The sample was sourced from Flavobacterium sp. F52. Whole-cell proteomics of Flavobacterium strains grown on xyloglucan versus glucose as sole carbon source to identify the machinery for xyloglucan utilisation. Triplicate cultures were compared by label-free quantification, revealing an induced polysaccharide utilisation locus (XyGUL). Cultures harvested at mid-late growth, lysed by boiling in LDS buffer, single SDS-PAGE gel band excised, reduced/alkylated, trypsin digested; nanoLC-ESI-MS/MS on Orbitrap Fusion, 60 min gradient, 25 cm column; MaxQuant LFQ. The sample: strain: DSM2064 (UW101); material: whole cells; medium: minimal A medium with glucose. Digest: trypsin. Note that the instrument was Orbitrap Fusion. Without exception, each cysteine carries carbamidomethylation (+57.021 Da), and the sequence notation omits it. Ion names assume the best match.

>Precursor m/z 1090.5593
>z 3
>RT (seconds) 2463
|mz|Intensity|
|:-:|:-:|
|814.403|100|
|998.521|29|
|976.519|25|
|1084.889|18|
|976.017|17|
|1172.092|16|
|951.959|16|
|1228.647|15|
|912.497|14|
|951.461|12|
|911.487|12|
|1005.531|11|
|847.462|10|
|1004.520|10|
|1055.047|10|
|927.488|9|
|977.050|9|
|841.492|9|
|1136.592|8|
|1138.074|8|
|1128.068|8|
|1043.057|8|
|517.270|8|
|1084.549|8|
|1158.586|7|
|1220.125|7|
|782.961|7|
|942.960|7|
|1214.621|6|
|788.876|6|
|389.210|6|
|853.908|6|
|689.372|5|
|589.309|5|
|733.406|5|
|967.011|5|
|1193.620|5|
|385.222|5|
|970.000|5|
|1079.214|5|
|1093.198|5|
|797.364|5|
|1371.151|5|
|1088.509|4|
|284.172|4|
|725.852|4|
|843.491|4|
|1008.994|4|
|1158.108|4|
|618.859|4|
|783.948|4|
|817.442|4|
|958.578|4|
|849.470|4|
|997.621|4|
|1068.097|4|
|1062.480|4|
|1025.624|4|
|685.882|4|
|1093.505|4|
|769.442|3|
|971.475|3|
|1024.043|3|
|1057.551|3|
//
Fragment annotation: 385.22 = b3, 389.21 = y3, 517.27 = y4, 618.86 = b11-H2O²⁺, 733.41 = b13²⁺, 782.96 = b14²⁺, 788.88 = y14²⁺, 797.36 = y7-NH3, 814.40 = y7, 841.49 = b7, 847.46 = b15²⁺, 911.49 = b16²⁺, 927.49 = y8, 942.96 = y17-NH3²⁺, 951.46 = y17²⁺, 951.96 = y17²⁺ 13C, 967.01 = b17-H2O²⁺, 976.02 = b17²⁺, 976.52 = b17²⁺ 13C, 997.62 = a9, 998.52 = y9, 1004.52 = b18²⁺, 1025.62 = b9, 1055.05 = b19²⁺, 1084.55 = precursor-H2O³⁺, 1084.89 = precursor-NH3³⁺, 1128.07 = b20-NH3²⁺, 1136.59 = b20²⁺, 1172.09 = b21²⁺, 1220.13 = b22-NH3²⁺, 1228.65 = b22²⁺
Call: LDRPFLVLATQNPVEQEGTYALPEAQVDR
Chance of being right: 0.99
Also possible: nothing close
Theoretical neutral mass: 3268.6728 Da | Error: -5.1 ppm | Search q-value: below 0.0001 | Protein match: ATPase (BB050_01846, A0A1G5CLH1) | Location: 153-181 | Order not fixed by the main ion series: L1-R3, P4-V7, L8-A9, T10-N12, P23-A25, V27-R29